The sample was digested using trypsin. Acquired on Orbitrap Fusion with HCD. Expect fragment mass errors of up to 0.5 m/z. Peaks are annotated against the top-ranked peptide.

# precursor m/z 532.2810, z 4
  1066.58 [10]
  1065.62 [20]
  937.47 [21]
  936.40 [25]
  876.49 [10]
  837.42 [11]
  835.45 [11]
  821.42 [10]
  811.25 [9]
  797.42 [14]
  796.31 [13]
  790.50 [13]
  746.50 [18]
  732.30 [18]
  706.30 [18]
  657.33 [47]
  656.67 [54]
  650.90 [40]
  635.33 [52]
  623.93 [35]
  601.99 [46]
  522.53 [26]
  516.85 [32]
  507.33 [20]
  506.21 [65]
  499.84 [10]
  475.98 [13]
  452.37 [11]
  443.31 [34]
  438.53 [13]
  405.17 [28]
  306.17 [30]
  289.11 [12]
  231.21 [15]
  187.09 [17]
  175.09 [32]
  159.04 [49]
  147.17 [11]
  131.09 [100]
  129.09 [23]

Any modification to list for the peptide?
Modifications to report: none.

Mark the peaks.
y1 = 175.09, y2 = 306.17, y3 = 405.17, y4 = 506.21, y5 = 635.33, y7 = 835.45, y8 = 936.40, y9 = 1065.62, y10^2 = 601.99, y16^3 = 623.93, y17^3 = 656.67, b2 = 159.04, b8 = 796.31, b14^2 = 746.50, b15^2 = 811.25, y2-NH3 = 289.11, a2 = 131.09, y4+i = 507.33, y9+i = 1066.58

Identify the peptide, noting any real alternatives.
SAVGRPLDKHETSLETVMR
Est. probability: 0.99

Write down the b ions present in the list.
b2, b8, b14 and b15.